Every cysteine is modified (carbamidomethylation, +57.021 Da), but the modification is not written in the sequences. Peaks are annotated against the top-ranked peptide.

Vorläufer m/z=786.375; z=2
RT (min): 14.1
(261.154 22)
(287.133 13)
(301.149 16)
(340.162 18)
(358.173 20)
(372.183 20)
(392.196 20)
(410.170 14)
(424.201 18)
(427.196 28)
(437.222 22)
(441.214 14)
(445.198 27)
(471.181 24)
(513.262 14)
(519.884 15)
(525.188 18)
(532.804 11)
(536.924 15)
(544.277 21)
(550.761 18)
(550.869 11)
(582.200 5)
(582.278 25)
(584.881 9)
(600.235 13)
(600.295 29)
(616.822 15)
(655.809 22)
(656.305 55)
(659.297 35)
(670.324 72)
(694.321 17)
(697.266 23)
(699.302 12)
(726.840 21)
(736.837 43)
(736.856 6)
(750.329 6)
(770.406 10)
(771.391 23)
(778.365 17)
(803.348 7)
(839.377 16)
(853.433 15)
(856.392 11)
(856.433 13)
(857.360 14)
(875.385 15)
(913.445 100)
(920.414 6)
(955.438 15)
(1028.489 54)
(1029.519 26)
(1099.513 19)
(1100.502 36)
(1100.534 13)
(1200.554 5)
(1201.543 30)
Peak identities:
mz,ion
913.445,y9
670.324,y6
656.305,y13-NH3^2+
1028.489,y10
736.837,y15^2+
659.297,b7
655.809,y13-H2O^2+
544.277,b6
372.183,b4
358.173,int. GQTA
1099.513,y11
424.201,y3-NH3
301.149,int. QTA
955.438,b11-H2O
441.214,y3
287.133,y2-NH3
856.433,y8
699.302,b8-NH3
803.348,b9
1200.554,y12
Best candidate: VSGQTADGSVASAHER (confidence 99%)
PTMs: none
Chemical formula: C62H102N22O26
Monoisotopic mass: 1570.7336 Da
Share of listed intensity explained: 46%
Bonds covered: 9 of 15
Protein: Protein-glutamine gamma-glutamyltransferase-like C-terminal domain-containing protein (CCNA_03887, A0A0H3IA71)
Position in protein: 3-18
Protein's organism: Caulobacter vibrioides

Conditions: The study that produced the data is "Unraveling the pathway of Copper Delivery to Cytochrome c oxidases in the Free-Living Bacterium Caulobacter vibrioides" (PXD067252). The sample was sourced from Caulobacter vibrioides NA1000. Sample conditions: strain: NA1000; material: whole cells. Protein digestion was performed with trypsin. The mass spectrometer used for acquisition was timsTOF Pro.